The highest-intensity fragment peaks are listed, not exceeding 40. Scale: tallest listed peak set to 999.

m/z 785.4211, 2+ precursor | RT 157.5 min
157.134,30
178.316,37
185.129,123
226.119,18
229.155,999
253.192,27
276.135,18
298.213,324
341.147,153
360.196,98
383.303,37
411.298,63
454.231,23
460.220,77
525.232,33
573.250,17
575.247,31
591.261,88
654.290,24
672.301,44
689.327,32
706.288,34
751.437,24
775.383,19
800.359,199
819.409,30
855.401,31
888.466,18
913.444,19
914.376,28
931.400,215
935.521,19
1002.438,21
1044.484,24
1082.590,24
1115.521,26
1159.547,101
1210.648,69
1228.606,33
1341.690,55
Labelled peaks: 157.134 a2; 185.129 b2; 226.119 int(PQ); 229.155 y2; 276.135 int(FQ); 298.213 b3; 341.147 int(PQD); 360.196 y3; 383.303 a4; 411.298 b4; 454.231 int(LPQD); 460.220 int(PSFQ); 525.232 int(PQDPS); 591.261 int(PSFQM); 672.301 int(PQDPSF); 751.437 b7; 819.409 y7; 935.521 b9; 1044.484 y9-18; 1082.590 b10; 1159.547 y10; 1210.648 b11; 1341.690 b12
Best candidate: AILLPQDPSFQMPL [0.99]
Modifications: none
Formula: C73H116N16O20S
Calculated mass: 1568.8273 Da
Precursor mass error: +0.3 ppm
Matched intensity: 75%
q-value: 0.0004
From protein: Galectin-3-binding protein (LGALS3BP, Q08380)
Neutral mass: 1568.828 Da

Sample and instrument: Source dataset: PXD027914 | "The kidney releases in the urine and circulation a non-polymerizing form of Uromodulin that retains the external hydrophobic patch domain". This sample is of Homo sapiens origin. Experimental condition: method: Orbitrap Fusion Lumos, chymotrypsin digest, EThcD. Proteins were proteolysed with chymotrypsin. Frag. method: HCD.